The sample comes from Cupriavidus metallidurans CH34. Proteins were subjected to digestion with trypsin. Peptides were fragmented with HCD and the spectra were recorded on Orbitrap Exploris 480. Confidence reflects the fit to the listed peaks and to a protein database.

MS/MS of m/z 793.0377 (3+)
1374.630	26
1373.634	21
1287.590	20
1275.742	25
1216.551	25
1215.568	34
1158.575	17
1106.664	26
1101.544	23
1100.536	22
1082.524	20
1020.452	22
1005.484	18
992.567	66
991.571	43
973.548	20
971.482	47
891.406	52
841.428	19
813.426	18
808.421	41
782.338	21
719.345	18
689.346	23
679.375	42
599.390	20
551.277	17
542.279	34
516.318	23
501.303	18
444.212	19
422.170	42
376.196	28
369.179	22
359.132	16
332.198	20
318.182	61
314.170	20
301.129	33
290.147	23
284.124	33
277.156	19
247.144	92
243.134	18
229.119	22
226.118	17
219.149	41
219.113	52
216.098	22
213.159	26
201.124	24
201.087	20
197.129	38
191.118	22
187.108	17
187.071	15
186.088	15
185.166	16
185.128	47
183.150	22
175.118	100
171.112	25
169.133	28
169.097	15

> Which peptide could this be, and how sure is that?
1. HYLQFSDLSADEYEYLLDR - 0.99

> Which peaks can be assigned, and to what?
y1 = 175.118, y2 = 290.147, b2 = 301.129, y4 = 516.318, b4 = 542.279, y5 = 679.375, b5 = 689.346, y6 = 808.421, b7 = 891.406, y7 = 971.482, y8-H2O = 1082.524, y8 = 1100.536, y8 iso1 = 1101.544, y9 = 1215.568, y11 = 1373.634, y11 iso1 = 1374.630